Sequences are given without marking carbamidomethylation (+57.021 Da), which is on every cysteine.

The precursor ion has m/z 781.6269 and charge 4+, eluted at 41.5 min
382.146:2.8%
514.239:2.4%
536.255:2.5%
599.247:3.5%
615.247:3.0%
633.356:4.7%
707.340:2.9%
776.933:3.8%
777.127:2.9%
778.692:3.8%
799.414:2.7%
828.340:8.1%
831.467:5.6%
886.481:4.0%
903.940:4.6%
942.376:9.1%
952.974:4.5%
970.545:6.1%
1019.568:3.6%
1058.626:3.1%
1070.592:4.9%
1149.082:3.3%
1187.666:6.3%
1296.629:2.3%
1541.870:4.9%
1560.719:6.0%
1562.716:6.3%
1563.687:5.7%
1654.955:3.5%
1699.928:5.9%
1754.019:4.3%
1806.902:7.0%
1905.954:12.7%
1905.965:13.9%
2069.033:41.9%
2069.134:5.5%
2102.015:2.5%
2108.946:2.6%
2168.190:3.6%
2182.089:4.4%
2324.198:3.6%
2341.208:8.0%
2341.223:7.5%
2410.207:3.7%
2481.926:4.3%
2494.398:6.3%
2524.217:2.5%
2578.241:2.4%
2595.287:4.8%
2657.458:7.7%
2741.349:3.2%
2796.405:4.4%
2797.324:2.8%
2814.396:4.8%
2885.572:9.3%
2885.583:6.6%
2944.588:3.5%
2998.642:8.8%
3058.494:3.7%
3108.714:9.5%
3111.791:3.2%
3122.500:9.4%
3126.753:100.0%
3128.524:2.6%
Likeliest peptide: YM[Oxidation]AFANNNIYVTNDKYDGEKFVSIYK [90%]
Modifications: oxidation on M2
Molecular formula: C143H207N33O44S
Precursor mass error: +2.9 ppm
Share of listed intensity explained: 26%
Bond coverage: 10 of 25
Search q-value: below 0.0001
Measured neutral mass: 3122.478 Da
Stretches of unproven order: Y1-A3, T12-D17, G18-K26
Peak identities:
ion	m/z
b3	382.146
b5-CH4SO	536.255
prec-H2O 4+	777.127
b7	828.340
y15 2+	903.940
b8	942.376
y9	1070.592
y15	1806.902
y16	1905.954
y17	2069.033
y18	2182.089
y20	2410.207
y21	2524.217
y22-NH3	2578.241
y22	2595.287
b24-NH3	2797.324

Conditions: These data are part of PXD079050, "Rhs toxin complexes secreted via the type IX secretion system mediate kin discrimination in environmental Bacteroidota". The sample originates from Chryseobacterium nematophagum. Experimental condition: material: culture supernatant (secreted proteins); genotype: wild type; time: overnight culture; extract: TCA precipitation. Peptides were generated by digestion with trypsin. MS/MS acquired on timsTOF HT.